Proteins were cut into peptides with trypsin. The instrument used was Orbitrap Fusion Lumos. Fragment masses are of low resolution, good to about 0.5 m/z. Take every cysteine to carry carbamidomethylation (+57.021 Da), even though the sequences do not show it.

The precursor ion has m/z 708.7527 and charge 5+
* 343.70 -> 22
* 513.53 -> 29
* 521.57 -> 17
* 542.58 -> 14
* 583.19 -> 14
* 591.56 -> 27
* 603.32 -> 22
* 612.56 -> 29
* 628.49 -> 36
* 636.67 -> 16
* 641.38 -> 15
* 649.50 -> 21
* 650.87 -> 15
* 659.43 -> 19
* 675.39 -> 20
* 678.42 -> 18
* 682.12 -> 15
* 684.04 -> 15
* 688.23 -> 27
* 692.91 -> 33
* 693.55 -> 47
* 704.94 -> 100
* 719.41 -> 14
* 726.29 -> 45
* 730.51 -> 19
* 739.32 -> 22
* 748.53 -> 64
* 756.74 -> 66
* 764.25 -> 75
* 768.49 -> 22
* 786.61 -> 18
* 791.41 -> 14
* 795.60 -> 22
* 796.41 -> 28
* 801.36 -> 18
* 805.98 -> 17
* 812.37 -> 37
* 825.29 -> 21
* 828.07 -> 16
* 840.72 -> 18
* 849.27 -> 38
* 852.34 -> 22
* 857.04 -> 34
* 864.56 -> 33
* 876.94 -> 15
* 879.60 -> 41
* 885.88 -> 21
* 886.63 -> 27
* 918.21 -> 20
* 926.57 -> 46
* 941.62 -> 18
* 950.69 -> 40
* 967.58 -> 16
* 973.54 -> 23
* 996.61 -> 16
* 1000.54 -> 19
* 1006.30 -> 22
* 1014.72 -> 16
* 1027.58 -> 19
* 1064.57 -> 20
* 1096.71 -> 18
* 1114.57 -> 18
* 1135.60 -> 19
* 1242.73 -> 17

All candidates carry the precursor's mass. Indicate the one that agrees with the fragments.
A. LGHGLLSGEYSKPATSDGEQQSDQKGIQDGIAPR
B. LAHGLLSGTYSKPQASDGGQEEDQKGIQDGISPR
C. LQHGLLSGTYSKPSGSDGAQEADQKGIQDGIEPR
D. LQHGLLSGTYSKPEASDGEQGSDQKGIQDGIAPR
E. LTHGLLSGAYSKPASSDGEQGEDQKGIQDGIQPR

A, LGHGLLSGEYSKPATSDGEQQSDQKGIQDGIAPR. Matched b and y ions by option: 20 for A, 4 for B, 7 for C, 13 for D and 4 for E.

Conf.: 0.99
Ion assignments: 513.53 y5; 591.56 b6; 628.49 y6; 649.50 y12²⁺; 678.42 b7; 748.53 b22³⁺; 756.74 y7 or b15²⁺; 864.56 b9; 926.57 y9; 941.62 b19-H2O²⁺; 950.69 b19²⁺; 1014.72 b20²⁺; 1027.58 b10; 1096.71 b11-H2O; 1114.57 b11; 1242.73 b12